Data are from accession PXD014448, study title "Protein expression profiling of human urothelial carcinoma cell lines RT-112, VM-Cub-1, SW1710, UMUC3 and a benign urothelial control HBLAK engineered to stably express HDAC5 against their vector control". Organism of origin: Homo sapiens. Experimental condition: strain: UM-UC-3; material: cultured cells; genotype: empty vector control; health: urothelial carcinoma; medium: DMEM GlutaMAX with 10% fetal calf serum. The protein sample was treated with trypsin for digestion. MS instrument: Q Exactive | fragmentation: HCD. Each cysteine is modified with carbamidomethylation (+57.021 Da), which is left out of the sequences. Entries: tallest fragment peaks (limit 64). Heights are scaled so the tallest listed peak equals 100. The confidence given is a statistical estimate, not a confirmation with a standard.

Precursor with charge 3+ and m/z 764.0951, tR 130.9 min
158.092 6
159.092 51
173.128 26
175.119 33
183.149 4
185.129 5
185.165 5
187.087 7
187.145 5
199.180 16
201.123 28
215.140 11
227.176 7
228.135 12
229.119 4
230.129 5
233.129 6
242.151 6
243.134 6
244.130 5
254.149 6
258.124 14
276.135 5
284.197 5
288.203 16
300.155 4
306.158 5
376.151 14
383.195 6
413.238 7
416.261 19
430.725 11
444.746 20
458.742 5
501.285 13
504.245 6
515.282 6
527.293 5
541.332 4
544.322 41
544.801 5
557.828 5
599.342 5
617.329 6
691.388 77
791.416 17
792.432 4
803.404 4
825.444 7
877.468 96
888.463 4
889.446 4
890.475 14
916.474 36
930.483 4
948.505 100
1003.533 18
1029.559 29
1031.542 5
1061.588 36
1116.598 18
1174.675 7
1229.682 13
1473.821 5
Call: LSPYDKLEGLLIAWFQQIR, 99%
Mods: none; Chemical formula: C109H168N26O28; Calculated mass: 2289.2521 Da; Precursor error: +4.9 ppm; Explained intensity: 72%; Backbone bonds with an ion: 11 of 18; Taxon: Homo sapiens; Neutral mass: 2289.263 Da; Order not fixed by the main ion series: L1-S2, P3-L7, E8-L10
Interpreted peaks:
158.092 6 y1-NH3
159.092 51 W immonium
173.128 26 a2
175.119 33 y1
183.149 4 ?
185.129 5 int. IA
185.165 5 ?
187.087 7 ?
187.145 5 ?
199.180 16 int. LL-CO
201.123 28 b2
215.140 11 int. LE-CO
227.176 7 int. LL
228.135 12 ?
229.119 4 ?
230.129 5 int. AW-CO
233.129 6 ?
242.151 6 int. QI
243.134 6 int. LE
244.130 5 int. DK
254.149 6 ?
258.124 14 int. AW
276.135 5 int. FQ
284.197 5 int. GLL
288.203 16 y2
300.155 4 int. LEG
306.158 5 ?
376.151 14 int. PYD
383.195 6 ?
413.238 7 int. LEGL
416.261 19 y3
430.725 11 y6-NH3++
444.746 20 ?
458.742 5 ?
501.285 13 ?
504.245 6 int. PYDK
515.282 6 ?
527.293 5 y4-NH3
541.332 4 ?
544.322 41 y4
544.801 5 ?
557.828 5 ?
599.342 5 ?
617.329 6 int. PYDKL
691.388 77 y5
791.416 17 ?
792.432 4 ?
803.404 4 ?
825.444 7 ?
877.468 96 y6
888.463 4 ?
889.446 4 ?
890.475 14 ?
916.474 36 ?
930.483 4 ?
948.505 100 y7
1003.533 18 ?
1029.559 29 ?
1031.542 5 ?
1061.588 36 y8
1116.598 18 b10
1174.675 7 y9
1229.682 13 b11
1473.821 5 y12